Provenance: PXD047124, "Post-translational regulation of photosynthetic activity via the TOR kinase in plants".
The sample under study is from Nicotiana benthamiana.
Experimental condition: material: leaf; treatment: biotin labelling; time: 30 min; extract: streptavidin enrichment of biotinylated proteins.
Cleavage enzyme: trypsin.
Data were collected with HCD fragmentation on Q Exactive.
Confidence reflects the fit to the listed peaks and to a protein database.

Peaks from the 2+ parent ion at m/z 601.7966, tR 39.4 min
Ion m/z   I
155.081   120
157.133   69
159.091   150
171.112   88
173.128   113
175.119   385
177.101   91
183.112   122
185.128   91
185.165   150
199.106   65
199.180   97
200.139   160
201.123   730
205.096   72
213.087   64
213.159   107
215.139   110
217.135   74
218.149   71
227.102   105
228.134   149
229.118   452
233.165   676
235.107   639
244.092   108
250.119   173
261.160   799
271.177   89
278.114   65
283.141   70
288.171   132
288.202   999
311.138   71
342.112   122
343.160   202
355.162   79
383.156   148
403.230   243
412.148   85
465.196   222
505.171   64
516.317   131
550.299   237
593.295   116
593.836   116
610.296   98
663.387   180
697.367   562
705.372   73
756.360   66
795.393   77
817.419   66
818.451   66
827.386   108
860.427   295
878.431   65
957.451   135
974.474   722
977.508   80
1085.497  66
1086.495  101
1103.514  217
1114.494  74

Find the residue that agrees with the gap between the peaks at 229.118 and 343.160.
For a gap of 114.042, the match is asparagine (N), with residue mass 114.043.

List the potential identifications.
VENYFFDIR (confidence 0.99)

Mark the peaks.
y2	288.20
a2	201.12
y7	974.47
y5	697.37
b2	229.12
y1	175.12
y6	860.43
y3	403.23
y4	550.30
y8	1103.51
b3	343.16
internal NY-CO	250.12
y7-NH3	957.45
internal EN	244.09
y8-NH3	1086.50
y2-NH3	271.18
internal YF	311.14
y8-H2O	1085.50
internal NY	278.11

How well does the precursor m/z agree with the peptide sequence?
The calculated m/z comes out at 601.7957, for an error of +1.6 ppm.